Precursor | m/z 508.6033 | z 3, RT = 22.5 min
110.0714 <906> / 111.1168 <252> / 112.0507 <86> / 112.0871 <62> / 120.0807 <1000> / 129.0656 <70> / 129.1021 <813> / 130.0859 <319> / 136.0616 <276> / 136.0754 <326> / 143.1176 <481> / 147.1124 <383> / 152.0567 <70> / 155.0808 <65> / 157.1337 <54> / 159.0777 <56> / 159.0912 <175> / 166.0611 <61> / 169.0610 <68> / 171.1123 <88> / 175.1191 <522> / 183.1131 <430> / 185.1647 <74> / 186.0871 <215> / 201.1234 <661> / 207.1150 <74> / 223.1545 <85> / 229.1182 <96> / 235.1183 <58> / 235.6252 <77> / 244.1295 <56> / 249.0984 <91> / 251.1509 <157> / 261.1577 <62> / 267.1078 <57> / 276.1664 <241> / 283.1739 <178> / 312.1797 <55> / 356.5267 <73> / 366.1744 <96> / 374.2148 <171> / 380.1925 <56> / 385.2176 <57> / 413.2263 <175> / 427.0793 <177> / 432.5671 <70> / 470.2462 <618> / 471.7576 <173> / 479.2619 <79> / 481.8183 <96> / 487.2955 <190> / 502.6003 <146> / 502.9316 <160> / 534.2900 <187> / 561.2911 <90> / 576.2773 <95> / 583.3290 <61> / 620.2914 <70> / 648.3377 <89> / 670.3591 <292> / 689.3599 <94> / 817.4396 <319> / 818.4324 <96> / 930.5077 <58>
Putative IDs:
#1 EVVEHLFSLGHTR [99%]
Mass error: -0.8 ppm
Explained intensity: 58%
Species: Caulobacter vibrioides
Order not shown by the fragments: E1-V2, V3-E4
Annotated peaks: y1 (175.1191), y2 (276.1664), y3 (413.2263), y3^2 (207.1150), y4 (470.2462), y4^2 (235.6252), y5 (583.3290), y6 (670.3591), y7 (817.4396), y8 (930.5077), y9^2 (534.2900), y11^2 (648.3377), y11^3 (432.5671), b2 (229.1182), b5-H2O (576.2773), b6-H2O (689.3599), a2 (201.1234), prec-H2O^3 (502.6003), prec-NH3^3 (502.9316), internal-LG-CO (143.1176), internal-LG (171.1123), internal-HL-CO (223.1545), internal-EH-H2O (249.0984), internal-HL (251.1509), internal-LF (261.1577), internal-EH (267.1078), internal-VEH (366.1744), internal-EHL (380.1925), internal-VEHL (479.2619), imm H (110.0714), imm R-NH3 (112.0871), imm F (120.0807)

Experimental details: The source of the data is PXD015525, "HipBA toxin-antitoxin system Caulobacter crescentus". Sample organism: Caulobacter vibrioides NA1000. Recorded for this sample: strain: NA1000; material: cells; genotype: wild type; time: exponential phase; medium: PYE; extract: SCX fraction, IMAC phosphopeptide enrichment. Proteolysis was carried out with trypsin. The fragmentation method was HCD, and the measurements were made on Q Exactive.